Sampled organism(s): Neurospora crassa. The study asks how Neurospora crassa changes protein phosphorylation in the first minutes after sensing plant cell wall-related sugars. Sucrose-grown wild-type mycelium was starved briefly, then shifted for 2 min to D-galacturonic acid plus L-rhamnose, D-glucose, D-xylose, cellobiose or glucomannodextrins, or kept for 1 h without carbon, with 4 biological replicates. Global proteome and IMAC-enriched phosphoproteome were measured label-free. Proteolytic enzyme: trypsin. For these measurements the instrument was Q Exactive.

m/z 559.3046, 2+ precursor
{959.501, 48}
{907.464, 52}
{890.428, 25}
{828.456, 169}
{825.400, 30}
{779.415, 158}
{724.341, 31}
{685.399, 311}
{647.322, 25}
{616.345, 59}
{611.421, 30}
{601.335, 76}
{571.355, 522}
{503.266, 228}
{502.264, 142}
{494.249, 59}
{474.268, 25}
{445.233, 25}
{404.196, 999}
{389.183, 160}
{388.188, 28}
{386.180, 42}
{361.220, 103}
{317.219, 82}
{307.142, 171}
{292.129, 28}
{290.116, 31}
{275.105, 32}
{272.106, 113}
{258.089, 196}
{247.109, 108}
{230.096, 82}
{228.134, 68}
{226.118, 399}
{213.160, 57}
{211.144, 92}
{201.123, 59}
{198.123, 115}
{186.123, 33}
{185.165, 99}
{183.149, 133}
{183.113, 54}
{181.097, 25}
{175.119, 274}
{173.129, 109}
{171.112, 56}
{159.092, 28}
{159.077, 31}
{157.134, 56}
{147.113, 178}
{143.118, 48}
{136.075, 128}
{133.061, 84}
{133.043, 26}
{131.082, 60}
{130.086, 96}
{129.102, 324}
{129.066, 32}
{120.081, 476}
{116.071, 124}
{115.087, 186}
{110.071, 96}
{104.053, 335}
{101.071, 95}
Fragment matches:
mz,ion
147.113,y1 +K
307.142,y2 +C[+57.0215]
404.196,y3 +P
503.266,y4 +V
616.345,y5 +I
779.415,y6 +Y
907.464,y7 +Q
211.144,b2 +IP
502.264,b4 +QY
129.102,y1-H2O
130.086,y1-NH3
290.116,y2-NH3
890.428,y7-NH3
494.249,y8-NH3++
183.149,a2
474.268,a4
389.183,int PQY
601.335,int PQYIV
101.071,imm(Q)
133.043,imm(C(cam))
136.075,imm(Y)
Interpretation: IPQYIVPC[+57.0215]K
Certainty: 99%
Elemental formula: C52H84N12O13S
Intensity explained: 40%
Organism: Neurospora crassa
Measured neutral mass: 1116.595 Da